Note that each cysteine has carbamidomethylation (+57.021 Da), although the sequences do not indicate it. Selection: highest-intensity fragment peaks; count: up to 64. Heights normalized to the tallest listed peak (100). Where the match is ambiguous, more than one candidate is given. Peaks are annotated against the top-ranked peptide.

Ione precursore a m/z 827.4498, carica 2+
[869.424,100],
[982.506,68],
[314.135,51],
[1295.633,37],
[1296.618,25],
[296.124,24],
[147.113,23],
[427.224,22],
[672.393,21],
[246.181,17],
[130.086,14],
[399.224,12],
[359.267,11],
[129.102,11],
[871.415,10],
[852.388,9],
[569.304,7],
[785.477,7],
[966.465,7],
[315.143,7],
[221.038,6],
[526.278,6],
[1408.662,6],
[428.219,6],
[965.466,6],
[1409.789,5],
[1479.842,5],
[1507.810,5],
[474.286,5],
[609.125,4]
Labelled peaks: 129.102 y1-18; 130.086 y1-17; 147.113 y1; 246.181 y2; 296.124 PTD-18 internal; 314.135 PTD internal; 359.267 y3; 474.286 y4; 672.393 y6; 785.477 y7; 852.388 b8-17; 869.424 b8; 982.506 b9; 1295.633 b12
Candidate sequences:
* RVNAQANDIPTDLVK - 99%
Chemical formula: C70H120N22O24
Calculated monoisotopic mass: 1652.8846 Da
Precursor error: +0.3 ppm
Share of listed intensity explained: 74%
Bonds covered: 6 of 14
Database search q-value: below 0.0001

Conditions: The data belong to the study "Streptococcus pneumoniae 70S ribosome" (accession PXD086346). Sample species: Streptococcus pneumoniae TIGR4. Recorded for this sample: strain: TIGR4; material: purified 70S ribosome; genotype: wild type; extract: in-gel trypsin digest, three gel slices. Proteins were cut into peptides with trypsin. The peptides were measured on Q Exactive HF.